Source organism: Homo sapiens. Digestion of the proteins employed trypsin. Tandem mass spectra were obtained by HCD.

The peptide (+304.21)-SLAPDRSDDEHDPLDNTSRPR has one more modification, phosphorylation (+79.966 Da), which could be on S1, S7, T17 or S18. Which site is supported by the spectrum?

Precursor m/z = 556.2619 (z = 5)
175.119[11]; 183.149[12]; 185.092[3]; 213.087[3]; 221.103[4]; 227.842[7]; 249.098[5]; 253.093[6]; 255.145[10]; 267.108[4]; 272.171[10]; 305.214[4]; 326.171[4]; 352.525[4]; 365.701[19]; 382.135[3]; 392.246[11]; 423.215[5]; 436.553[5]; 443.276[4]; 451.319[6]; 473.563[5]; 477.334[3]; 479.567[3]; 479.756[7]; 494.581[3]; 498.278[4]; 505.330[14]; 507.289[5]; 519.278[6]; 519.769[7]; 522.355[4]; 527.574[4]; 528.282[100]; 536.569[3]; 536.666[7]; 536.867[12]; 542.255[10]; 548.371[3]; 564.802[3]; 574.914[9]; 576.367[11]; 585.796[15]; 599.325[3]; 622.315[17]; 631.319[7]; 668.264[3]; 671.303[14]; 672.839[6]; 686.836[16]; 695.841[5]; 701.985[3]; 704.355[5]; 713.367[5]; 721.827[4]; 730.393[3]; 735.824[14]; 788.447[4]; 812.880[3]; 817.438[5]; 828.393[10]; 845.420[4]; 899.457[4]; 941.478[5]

The modification is on S7: (+304.21)-SLAPDRS(+79.97)DDEHDPLDNTSRPR. S7 fits b1 at 392.246, b2 at 505.330 and b3 at 576.367; the alternative, S1, fails to. What is seen for y6 2+ at 365.701, y9 2+ at 528.282 and y10 2+ at 585.796 fits S7 and does not fit T17. Supporting ion data: y6 2+ at 365.701, y9 2+ at 528.282 and y10 2+ at 585.796. Fit: S7, not S18.

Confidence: 99%
Fragment annotation:
175.119 y1
185.092 PD-CO internal
213.087 PD internal
249.098 EH-H2O internal
253.093 HD internal
255.145 y2-NH3
267.108 EH internal
272.171 y2
305.214 whole tag
326.171 DPL internal
352.525 y9 3+
365.701 y6 2+
382.135 DEH internal
392.246 b1
423.215 y7 2+
436.553 y11 3+
477.334 a2
479.567 y12 3+
479.756 y8 2+
498.278 y4-NH3
505.330 b2
507.289 b7-H3PO4 2+
519.278 y9-H2O 2+
519.769 y9-NH3 2+
528.282 y9 2+
536.569 b11 3+
536.666 precursor-H3PO4 5+
536.867 precursor-H3PO4 5+ isotope
548.371 a3
564.802 b8-H3PO4 2+
574.914 b12 3+
576.367 b3
585.796 y10 2+
599.325 y5-NH3
622.315 b9-H3PO4 2+
671.303 b9 2+
686.836 b10-H3PO4 2+
713.367 y6-NH3
730.393 y6
735.824 b10 2+
788.447 b5
812.880 b12-H3PO4 2+
828.393 y7-NH3
845.420 y7
941.478 y8-NH3